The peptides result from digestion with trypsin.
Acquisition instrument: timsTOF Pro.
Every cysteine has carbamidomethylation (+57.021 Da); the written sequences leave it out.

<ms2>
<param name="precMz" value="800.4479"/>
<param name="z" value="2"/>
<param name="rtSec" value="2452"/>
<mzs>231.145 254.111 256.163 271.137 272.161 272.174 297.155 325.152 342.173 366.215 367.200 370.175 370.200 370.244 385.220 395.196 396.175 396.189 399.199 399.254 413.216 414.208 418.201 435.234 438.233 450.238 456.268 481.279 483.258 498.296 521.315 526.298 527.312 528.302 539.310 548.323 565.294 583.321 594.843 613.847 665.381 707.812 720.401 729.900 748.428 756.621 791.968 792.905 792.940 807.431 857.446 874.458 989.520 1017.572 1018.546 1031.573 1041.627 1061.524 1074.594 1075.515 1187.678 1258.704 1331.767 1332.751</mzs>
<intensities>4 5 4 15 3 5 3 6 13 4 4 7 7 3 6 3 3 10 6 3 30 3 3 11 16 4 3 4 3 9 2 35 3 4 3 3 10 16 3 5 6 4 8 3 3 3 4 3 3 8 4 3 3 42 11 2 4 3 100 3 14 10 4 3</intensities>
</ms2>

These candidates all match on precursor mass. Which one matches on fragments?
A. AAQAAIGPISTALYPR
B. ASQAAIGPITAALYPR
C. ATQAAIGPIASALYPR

Answer: A
For the b and y ions, the match counts are 15 for A, 3 for B and 3 for C.

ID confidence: 99%
Assigned peaks: {"272.174": "y2+", "435.234": "y3+", "548.323": "y4+", "720.401": "y6+", "807.431": "y7+", "1017.572": "y9+", "1074.594": "y10+", "1187.678": "y11+", "1258.704": "y12+", "665.381": "y13++", "271.137": "b3+", "342.173": "b4+", "413.216": "b5+", "526.298": "b6+", "583.321": "b7+", "418.201": "y3-NH3+", "254.111": "b3-NH3+", "325.152": "b4-NH3+", "396.189": "b5-NH3+", "385.220": "a5+"}